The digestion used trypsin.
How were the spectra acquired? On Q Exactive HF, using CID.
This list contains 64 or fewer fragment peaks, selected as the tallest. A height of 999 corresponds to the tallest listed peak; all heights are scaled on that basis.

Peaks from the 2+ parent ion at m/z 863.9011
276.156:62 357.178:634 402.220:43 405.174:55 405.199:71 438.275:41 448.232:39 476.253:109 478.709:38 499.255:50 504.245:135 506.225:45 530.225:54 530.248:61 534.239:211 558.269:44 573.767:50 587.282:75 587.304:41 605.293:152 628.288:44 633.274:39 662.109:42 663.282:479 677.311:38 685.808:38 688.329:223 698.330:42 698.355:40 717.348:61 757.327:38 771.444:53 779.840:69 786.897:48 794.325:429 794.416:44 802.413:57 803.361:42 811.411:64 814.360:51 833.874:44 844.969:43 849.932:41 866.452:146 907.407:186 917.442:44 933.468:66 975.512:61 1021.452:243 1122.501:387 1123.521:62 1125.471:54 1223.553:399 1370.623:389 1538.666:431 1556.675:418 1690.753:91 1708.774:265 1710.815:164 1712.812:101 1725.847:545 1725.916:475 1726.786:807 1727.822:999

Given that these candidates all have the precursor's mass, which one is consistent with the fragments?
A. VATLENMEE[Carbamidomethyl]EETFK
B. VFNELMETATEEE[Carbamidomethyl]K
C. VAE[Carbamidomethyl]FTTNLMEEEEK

Answer: C

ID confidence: 0.90
Labelled peaks:
276.156,y2
357.178,b3
405.174,int(AE[Carbamidomethyl]F)
405.199,y3
476.253,a4
504.245,b4
506.225,int(AE[Carbamidomethyl]FT)
534.239,y4
587.282,b5-H2O
605.293,b5
663.282,y5
685.808,y11^2
688.329,b6-H2O
794.325,y6
803.361,b7-NH3
814.360,y13^2
907.407,y7
933.468,b8
1021.452,y8
1122.501,y9
1223.553,y10
1370.623,y11
1538.666,y12-H2O
1556.675,y12
1726.786,precursor